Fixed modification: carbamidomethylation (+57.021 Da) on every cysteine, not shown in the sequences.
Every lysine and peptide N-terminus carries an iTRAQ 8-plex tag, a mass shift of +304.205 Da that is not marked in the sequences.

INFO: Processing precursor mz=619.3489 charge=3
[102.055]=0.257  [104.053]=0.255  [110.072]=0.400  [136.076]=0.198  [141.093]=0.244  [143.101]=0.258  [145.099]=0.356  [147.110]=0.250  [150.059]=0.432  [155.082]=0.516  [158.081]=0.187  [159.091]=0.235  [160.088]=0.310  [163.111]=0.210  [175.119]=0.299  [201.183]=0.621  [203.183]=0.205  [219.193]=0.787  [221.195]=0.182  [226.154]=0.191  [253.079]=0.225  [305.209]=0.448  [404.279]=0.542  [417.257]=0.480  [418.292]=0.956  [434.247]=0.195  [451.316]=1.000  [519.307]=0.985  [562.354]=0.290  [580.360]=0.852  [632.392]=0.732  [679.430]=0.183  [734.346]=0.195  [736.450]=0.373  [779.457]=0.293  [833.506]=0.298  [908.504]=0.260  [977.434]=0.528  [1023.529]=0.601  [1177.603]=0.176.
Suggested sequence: VDLFEDPGVEK, very strong, 99%
Modifications: only the fixed ones
Chemical formula: C70[13C]14H134N18[15N]2O26
Calculated mass: 1855.0189 Da
Share of listed intensity explained: 49%
Bond coverage: 10 of 10
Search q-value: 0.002
Taxon: Penaeus vannamei
Annotated peaks: 102.055 is imm(E) | 155.082 is internal PG | 404.279 is b1 | 417.257 is y5^2+ | 451.316 is y1 | 519.307 is b2 | 562.354 is y2-H2O | 580.360 is y2 | 632.392 is b3 | 679.430 is y3 | 736.450 is y4 | 779.457 is b4 | 833.506 is y5 | 908.504 is b5 | 1023.529 is b6 | 1177.603 is b8

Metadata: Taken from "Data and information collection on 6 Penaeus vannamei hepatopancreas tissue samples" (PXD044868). Sample origin: Penaeus vannamei. Recorded for this sample: material: hepatopancreas; treatment: white spot syndrome virus infection; time: 12 h post infection. Protein digestion was performed with trypsin. Instrument | Q Exactive HF.